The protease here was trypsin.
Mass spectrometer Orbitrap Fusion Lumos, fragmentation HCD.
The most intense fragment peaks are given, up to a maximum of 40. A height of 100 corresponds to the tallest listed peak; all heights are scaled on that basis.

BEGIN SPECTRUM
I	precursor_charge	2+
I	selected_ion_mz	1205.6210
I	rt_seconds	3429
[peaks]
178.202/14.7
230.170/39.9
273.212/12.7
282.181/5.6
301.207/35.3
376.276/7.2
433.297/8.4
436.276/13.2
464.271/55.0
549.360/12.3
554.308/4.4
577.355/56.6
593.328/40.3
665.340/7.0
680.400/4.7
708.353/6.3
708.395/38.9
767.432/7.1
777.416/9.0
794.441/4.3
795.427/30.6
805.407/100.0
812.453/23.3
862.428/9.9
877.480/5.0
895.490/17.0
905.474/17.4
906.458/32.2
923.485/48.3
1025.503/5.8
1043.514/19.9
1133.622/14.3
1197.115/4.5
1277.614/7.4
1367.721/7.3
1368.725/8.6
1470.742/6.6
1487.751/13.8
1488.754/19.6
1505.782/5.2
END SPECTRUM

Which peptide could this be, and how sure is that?
#1 [+229.1629]-AYLMSQPLAYHTPDC[+57.0215]GK[+229.1629] - 99%

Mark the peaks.
mz,ion
230.17,whole tag
273.21,a1
282.18,internal-PLA
301.21,b1
376.28,y1
433.30,y2
436.28,a2
464.27,b2
549.36,a3
577.36,b3
593.33,y3
680.40,a4
708.35,y4
708.40,b4
767.43,a5
777.42,b5-H2O
795.43,b5
805.41,y5
895.49,a6
905.47,b6-H2O
906.46,y6
923.49,b6
1025.50,y7-H2O
1043.51,y7
1133.62,b8
1197.12,prec-NH3^2
1277.61,y9
1367.72,b10
1368.73,b10 isotope
1487.75,y11
1488.75,y11 isotope